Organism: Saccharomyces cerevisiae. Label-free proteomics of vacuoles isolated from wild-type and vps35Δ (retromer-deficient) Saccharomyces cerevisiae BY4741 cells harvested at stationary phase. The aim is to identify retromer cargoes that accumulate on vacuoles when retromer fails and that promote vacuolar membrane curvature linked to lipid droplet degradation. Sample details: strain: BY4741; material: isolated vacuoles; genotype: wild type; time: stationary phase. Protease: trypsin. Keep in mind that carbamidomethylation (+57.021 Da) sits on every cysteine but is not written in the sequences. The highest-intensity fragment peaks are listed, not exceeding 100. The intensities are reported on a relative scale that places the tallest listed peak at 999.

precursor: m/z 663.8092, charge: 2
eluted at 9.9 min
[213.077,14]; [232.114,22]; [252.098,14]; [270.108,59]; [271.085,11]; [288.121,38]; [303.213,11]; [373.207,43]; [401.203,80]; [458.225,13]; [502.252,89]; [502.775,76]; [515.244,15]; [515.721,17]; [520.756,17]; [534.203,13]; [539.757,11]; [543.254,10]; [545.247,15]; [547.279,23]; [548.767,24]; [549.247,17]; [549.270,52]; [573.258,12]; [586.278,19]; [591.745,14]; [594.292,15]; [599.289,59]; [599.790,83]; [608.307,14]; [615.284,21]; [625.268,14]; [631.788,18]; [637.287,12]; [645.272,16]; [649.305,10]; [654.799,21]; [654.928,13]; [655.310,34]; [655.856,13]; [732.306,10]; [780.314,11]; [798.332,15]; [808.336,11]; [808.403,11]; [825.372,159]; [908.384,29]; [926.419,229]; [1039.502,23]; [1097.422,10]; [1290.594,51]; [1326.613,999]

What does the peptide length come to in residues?
Length: 11 residues.

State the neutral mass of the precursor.
Applying (m/z − 1.00728) × 2 yields 1325.604 Da.

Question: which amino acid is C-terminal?
Lysine, i.e. K.

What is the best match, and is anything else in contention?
{"(ac)-STGITYDEDRK": "99%"}

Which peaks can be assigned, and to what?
[(270.108, "b3-H2O"), (288.121, "b3"), (303.213, "y2"), (373.207, "a4"), (401.203, "b4"), (502.252, "b5"), (539.757, "y9-H2O 2+"), (547.279, "y4"), (548.767, "y9 2+"), (599.289, "y10 2+"), (599.790, "y10 2+ M+1"), (645.272, "y5-NH3"), (654.799, "p-H2O 2+"), (808.336, "y6-NH3"), (825.372, "y6"), (926.419, "y7"), (1039.502, "y8"), (1326.613, "p")]

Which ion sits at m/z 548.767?
At m/z 548.767 the ion is y9 2+, which denotes the last 9 residues (GITYDEDRK), charge 2+.